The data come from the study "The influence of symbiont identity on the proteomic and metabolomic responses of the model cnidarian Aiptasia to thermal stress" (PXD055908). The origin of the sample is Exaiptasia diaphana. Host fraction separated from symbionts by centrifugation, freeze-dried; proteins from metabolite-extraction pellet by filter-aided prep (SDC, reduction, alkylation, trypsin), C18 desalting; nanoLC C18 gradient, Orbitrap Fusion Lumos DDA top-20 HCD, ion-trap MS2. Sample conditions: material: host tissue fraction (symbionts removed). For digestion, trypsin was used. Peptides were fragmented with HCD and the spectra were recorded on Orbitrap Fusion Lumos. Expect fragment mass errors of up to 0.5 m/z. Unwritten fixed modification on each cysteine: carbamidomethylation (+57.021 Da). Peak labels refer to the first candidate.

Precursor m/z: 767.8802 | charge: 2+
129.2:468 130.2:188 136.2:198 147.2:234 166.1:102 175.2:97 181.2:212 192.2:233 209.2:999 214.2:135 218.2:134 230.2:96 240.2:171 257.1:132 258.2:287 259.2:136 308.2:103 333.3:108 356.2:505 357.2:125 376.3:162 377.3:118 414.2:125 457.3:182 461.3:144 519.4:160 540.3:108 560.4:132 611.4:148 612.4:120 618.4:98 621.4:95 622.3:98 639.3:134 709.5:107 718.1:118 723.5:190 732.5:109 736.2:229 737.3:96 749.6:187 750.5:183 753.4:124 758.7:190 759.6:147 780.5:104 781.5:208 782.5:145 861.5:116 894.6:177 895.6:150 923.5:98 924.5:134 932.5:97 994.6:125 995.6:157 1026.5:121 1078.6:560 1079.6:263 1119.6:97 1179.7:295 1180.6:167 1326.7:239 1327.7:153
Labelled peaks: b2 = 209.2, y9 = 1078.6, b3 = 356.2, y1-18 = 129.2, y10 = 1179.7, y9 isotope = 1079.6, y11 = 1326.7, y1 = 147.2, a2 = 181.2, Y immonium = 136.2, b4 = 457.3, y10 isotope = 1180.6, y11 isotope = 1327.7, y4 = 461.3, y2 = 218.2, y5 = 560.4, b3 isotope = 357.2, y12^2 = 732.5, y3 = 333.3
Ranked matches: {"AHFTPYEEVKDAK": "99%"}
Elemental formula: C70H103N17O22 | Monoisotopic mass: 1533.7464 Da | Intensity explained: 45% | Cleavages seen: 9 of 12 | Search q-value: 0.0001 | From protein: MD-2-related lipid-recognition domain-containing protein (A0A913X082) | Taxon: Exaiptasia diaphana | Residues the ladder does not order: P5-E8